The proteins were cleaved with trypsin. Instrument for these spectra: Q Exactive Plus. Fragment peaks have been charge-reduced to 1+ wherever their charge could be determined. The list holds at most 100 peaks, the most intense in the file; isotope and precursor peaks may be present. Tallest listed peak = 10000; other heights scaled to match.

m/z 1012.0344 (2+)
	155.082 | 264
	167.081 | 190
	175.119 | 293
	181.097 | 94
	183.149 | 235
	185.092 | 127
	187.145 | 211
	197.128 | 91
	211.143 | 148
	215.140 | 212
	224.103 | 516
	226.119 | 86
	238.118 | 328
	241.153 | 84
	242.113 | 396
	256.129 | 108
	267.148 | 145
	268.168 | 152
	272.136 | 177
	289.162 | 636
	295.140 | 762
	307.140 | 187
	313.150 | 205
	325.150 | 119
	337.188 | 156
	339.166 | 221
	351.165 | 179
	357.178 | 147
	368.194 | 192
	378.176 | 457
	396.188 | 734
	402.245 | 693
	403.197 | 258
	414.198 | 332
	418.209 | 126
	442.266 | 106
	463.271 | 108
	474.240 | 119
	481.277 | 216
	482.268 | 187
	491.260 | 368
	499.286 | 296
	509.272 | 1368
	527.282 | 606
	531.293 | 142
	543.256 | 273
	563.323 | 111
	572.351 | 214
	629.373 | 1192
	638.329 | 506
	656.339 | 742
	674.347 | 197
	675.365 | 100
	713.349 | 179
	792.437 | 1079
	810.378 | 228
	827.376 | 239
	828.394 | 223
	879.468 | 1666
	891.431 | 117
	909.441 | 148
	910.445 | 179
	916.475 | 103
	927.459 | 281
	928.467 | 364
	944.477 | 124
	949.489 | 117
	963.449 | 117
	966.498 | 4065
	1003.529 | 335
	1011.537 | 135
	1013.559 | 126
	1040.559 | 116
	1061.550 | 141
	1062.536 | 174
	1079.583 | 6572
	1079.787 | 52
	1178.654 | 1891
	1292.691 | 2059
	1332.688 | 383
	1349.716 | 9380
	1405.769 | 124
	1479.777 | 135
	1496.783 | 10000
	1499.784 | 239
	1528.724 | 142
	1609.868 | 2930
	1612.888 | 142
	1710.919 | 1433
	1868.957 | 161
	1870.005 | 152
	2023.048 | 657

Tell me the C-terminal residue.
R (arginine).

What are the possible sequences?
#1 GPSATLFGNVLSSYGGLINR (secure, 99%)

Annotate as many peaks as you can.
175.119 = y1, 289.162 = y2, 402.245 = y3, 572.351 = y5, 629.373 = y6, 792.437 = y7, 879.468 = y8, 966.498 = y9, 1079.583 = y10, 1178.654 = y11, 1292.691 = y12, 1349.716 = y13, 675.365 = y13++, 1496.783 = y14, 1609.868 = y15, 1710.919 = y16, 155.082 = b2, 242.113 = b3, 313.150 = b4, 414.198 = b5, 527.282 = b6, 674.347 = b7, 944.477 = b10, 272.136 = y2-NH3, 531.293 = y10-H2O++, 1332.688 = y13-NH3, 224.103 = b3-H2O, 295.140 = b4-H2O, 396.188 = b5-H2O, 509.272 = b6-H2O, 656.339 = b7-H2O, 828.394 = b9-NH3, 927.459 = b10-NH3, 499.286 = a6, 2023.048 = precursor, 167.081 = internal-PS-H2O, 185.092 = internal-PS, 187.145 = internal-TL-CO, 197.128 = internal-TL-H2O, 215.140 = internal-TL, 238.118 = internal-PSA-H2O, 256.129 = internal-PSA, 357.178 = internal-PSAT, 418.209 = internal-FGNV